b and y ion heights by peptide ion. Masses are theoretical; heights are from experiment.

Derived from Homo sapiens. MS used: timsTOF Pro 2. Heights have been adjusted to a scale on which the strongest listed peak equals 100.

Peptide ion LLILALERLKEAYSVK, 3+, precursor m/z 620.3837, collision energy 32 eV
227.175 15 b2
333.213 16 y3
340.259 15 b3
453.344 22 b4
496.277 18 y4
524.381 9 b5
567.314 11 y5
582.397 18 b10²⁺
611.843 18 y10²⁺
668.385 29 y11²⁺
696.356 10 y6
703.904 24 y12²⁺
760.446 71 y13²⁺
816.988 100 y14²⁺
824.451 10 y7
873.530 17 y15²⁺
937.535 7 y8
1292.830 7 b11
1335.763 5 y11

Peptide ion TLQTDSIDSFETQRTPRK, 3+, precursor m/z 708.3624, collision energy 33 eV
215.139 29 b2
343.198 30 b3
444.245 32 b4
559.272 33 b5
581.820 27 y9²⁺
625.336 38 y10²⁺
682.849 82 y11²⁺
739.392 17 y12²⁺
782.908 43 y13²⁺
840.421 55 y14²⁺
874.415 24 b8
890.945 47 y15²⁺
954.974 100 y16²⁺

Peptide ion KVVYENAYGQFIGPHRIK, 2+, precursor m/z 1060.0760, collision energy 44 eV
650.410 8 y5
733.388 19 b6
820.515 65 y7
967.488 47 b8
1299.637 100 b11
1469.742 9 b13

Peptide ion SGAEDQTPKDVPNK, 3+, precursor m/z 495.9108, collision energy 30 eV
216.098 60 b3
345.140 65 b4
358.208 77 y3
399.229 83 y7²⁺
449.753 81 y8²⁺
457.277 54 y4
513.783 60 y9²⁺
571.296 83 y10²⁺
572.304 81 y5
635.817 100 y11²⁺
671.336 92 y12²⁺
699.847 89 y13²⁺
797.452 68 y7
898.499 74 y8
1026.558 7 y9
1029.448 42 b10
1141.585 72 y10

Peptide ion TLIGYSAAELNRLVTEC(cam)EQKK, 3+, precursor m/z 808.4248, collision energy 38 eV
215.139 35 b2
328.223 41 b3
385.245 40 b4
548.308 24 b5
692.340 47 y5
706.377 38 b7
759.409 17 y12²⁺
801.946 46 b15²⁺
821.382 55 y6
823.930 41 y13²⁺
894.967 56 y15²⁺
922.430 41 y7
938.483 100 y16²⁺
946.483 23 b17²⁺
1011.004 54 b18²⁺
1019.541 46 b10
1020.015 59 y17²⁺
1021.498 43 y8
1048.526 63 y18²⁺
1105.068 58 y19²⁺
1161.610 44 y20²⁺

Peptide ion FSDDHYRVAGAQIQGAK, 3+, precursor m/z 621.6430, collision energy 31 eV
235.108 60 b2
403.230 14 y4
461.196 63 b7²⁺
465.162 69 b4
510.730 90 b8²⁺
546.249 24 b9²⁺
549.823 100 y11²⁺
574.760 8 b10²⁺
602.221 50 b5
631.354 79 y12²⁺
644.373 36 y6
674.307 51 b12²⁺
699.884 66 y13²⁺
715.410 19 y7
730.849 80 b13²⁺
757.397 54 y14²⁺
772.431 48 y8
794.879 53 b14²⁺
814.911 72 y15²⁺
823.390 17 b15²⁺
843.468 32 y9
858.427 84 y16²⁺
858.908 32 b16²⁺
1020.453 39 b8
1219.549 6 b11
1347.608 18 b12

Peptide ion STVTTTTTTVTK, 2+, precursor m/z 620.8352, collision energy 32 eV
248.160 90 y2
389.203 53 b4
549.324 81 y5
650.372 55 y6
751.420 92 y7
852.467 100 y8
953.515 66 y9
1052.583 93 y10

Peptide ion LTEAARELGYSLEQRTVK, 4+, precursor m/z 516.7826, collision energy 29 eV
480.777 100 y8²⁺
631.389 73 y5
642.357 71 b6
647.362 58 y11²⁺
652.846 29 b12²⁺
717.367 48 b13²⁺
760.431 13 y6
781.396 67 b14²⁺
825.452 13 y14²⁺
860.971 91 y15²⁺
873.515 88 y7
925.492 85 y16²⁺
960.547 52 y8
1123.611 57 y9